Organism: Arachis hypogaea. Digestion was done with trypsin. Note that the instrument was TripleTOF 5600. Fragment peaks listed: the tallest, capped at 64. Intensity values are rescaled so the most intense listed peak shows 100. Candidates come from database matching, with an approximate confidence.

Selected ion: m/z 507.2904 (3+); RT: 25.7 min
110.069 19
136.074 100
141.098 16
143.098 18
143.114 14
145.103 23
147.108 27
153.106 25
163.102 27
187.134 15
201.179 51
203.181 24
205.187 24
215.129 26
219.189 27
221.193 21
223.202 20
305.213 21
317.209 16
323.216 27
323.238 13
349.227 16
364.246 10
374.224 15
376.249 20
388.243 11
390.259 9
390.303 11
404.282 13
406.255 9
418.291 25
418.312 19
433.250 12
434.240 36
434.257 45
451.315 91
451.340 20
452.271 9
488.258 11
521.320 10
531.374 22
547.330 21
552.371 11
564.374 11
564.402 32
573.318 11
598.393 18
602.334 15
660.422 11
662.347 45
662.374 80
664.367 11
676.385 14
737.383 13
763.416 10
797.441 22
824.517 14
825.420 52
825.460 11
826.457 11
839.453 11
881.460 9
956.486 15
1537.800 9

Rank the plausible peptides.
(itraq8)-EIDYMLK(itraq8)
Conf.: 0.99

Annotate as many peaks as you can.
Imm-Y 136.074, intact tag 305.213, a1 406.255, b1 434.257, y1 451.315, b2 547.330, y2 564.402, b3 662.374, b4 825.420, b5 956.486

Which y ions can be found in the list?
y1 and y2.